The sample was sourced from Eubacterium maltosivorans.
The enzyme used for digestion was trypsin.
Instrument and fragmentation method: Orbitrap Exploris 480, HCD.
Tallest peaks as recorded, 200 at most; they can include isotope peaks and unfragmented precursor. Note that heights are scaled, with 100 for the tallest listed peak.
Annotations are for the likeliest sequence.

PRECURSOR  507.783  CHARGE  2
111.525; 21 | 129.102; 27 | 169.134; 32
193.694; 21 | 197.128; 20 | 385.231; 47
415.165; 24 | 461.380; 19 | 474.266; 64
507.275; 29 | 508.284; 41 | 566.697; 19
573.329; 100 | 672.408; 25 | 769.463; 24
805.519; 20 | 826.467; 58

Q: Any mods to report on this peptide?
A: No.

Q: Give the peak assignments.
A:
| m/z | ion |
|---|---|
| 474.27 | y4 |
| 573.33 | y5 |
| 672.41 | y6 |
| 769.46 | y7 |
| 385.23 | y7 2+ |
| 826.47 | y8 |
| 169.13 | internal PV-CO |
| 197.13 | internal PV |

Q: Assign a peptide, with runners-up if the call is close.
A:
* TSGPVVGELR, probability 0.99

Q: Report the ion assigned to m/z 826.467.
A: Ion: y8. m/z: 826.467. Corresponds to the last 8 residues (GPVVGELR), charge 1+.

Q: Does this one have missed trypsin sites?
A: No site was missed.

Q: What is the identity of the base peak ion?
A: Identity of m/z 573.329: y5 - the last 5 residues (VGELR), charge 1+.

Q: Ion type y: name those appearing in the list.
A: y4, y5, y6, y7 and y8.